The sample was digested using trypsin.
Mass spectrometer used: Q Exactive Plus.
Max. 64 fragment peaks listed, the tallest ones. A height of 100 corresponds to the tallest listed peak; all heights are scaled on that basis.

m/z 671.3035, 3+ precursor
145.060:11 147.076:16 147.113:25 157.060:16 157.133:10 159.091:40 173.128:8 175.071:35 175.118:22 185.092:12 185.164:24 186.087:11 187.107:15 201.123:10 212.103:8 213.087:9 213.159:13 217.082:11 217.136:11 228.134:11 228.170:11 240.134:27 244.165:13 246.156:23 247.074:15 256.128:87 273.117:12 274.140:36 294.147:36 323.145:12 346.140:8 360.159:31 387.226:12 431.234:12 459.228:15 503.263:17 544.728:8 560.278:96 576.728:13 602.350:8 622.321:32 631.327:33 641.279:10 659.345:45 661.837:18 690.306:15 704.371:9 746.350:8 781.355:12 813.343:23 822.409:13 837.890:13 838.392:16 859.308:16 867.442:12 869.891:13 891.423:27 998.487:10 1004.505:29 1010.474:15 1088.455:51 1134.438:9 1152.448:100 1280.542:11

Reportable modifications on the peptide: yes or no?
Yes, record oxidation on M16.

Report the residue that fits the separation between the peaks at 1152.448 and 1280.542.
The gap amounts to 128.094; the matching residue is lysine (K) at residue mass 128.095.

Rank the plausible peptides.
SSVLMDVKPWDDETDM[Oxidation]K
Posterior probability: 99%

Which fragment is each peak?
{"147.11": "y1", "294.15": "y2", "1152.45": "y9", "576.73": "y9++", "1280.54": "y10", "690.31": "y11++", "813.34": "y13++", "869.89": "y14++", "175.07": "b2", "274.14": "b3", "387.23": "b4", "1088.46": "y9-CH4SO", "1134.44": "y9-H2O", "544.73": "y9-CH4SO++", "837.89": "y14-CH4SO++", "157.06": "b2-H2O", "256.13": "b3-H2O", "147.08": "a2", "346.14": "internal MDV", "360.16": "internal LMD", "431.23": "internal SVLM", "459.23": "internal VLMD", "159.09": "imm(W)", "838.39": "y14-CH4SO++ isotope"}

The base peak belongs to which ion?
Peak m/z 1152.448 -> y9: the last 9 residues (PWDDETDMK), charge 1+.

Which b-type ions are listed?
b2, b3 and b4.

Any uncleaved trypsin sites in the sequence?
Missed sites: 0.